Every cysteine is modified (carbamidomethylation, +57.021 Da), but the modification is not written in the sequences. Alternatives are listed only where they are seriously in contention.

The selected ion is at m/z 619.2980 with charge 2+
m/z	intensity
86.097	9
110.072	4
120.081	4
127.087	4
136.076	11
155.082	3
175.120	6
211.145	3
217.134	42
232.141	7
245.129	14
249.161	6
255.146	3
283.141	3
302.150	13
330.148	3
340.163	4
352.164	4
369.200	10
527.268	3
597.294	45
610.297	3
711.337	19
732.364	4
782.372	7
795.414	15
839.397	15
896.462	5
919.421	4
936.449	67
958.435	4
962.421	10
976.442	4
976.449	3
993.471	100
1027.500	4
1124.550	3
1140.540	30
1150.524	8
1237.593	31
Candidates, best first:
- PFGPGANPMHGR [firm]
Molecular formula: C54H80N18O14S
Mass error: -0.6 ppm
Cleavages seen: 10 of 11
Neutral mass: 1236.581 Da
Residues the ladder does not order: P8-M9
Peak annotations:
mz,ion
110.07,imm. H
120.08,imm. F
127.09,internal GP-CO
155.08,internal GP
175.12,y1+
217.13,a2+
232.14,y2+
245.13,b2+
283.14,internal ANP
302.15,b3+
340.16,internal PGAN
369.20,y3+
527.27,b6+
597.29,y5+
610.30,precursor-H2O++
711.34,y6+
782.37,y7+
839.40,y8+
919.42,y9-NH3+
936.45,y9+
976.44,y10-NH3+
993.47,y10+
1140.54,y11+
1237.59,precursor+

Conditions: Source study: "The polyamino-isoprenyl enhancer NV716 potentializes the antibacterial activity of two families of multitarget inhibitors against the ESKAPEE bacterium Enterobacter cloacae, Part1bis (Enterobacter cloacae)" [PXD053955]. The sample was obtained from Enterobacter cloacae. The proteins underwent trypsin digestion. The instrument was Q Exactive Plus. The peak lists were processed by MaxQuant, which moves fragments of known charge to their 1+ m/z.